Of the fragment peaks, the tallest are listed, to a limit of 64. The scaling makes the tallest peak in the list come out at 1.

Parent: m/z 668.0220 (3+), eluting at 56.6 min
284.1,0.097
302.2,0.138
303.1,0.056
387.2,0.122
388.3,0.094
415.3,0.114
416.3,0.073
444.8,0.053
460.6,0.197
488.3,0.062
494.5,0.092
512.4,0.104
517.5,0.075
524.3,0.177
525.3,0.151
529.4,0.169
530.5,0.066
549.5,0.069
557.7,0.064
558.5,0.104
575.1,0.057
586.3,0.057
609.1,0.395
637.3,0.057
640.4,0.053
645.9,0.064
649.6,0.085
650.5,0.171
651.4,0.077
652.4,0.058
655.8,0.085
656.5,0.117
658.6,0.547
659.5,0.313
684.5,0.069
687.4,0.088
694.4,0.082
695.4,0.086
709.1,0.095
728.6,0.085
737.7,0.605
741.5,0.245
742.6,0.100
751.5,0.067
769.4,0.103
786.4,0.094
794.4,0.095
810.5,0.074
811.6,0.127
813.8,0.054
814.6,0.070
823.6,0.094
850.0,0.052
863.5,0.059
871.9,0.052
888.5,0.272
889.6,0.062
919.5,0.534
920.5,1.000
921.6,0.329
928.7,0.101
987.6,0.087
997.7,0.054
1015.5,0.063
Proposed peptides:
#1 ATENIGTVTQVM(ox)GPVLDIK: 0.99
Chemical formula: C86H148N22O30S
Monoisotopic mass: 2001.0452 Da
Intensity explained: 50%
Observed mass: 2001.044 Da
Peaks accounted for:
b3-H2O 284.1
b3 302.2
y4 488.3
y9²⁺ 494.5
b5-NH3 512.4
b5 529.4
b5 13C 530.5
y10²⁺ 558.5
b6 586.3
y11²⁺ 609.1
y12²⁺ 658.6
y6 684.5
b7 687.4
y13²⁺ 709.1
y14-H2O²⁺ 728.6
y14²⁺ 737.7
y7 741.5
y7 13C 742.6
b8-NH3 769.4
b8 786.4
y15²⁺ 794.4
b16²⁺ 814.6
y8 888.5
y8 13C 889.6
b18-H2O²⁺ 919.5
b18²⁺ 928.7
y9 987.6
b10 1015.5

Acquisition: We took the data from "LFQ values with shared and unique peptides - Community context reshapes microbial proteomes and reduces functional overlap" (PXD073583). The sample: medium: YCFA medium. The enzyme used for digestion was trypsin. The fragmentation method was CID. Expect fragment mass errors of up to 0.5 m/z.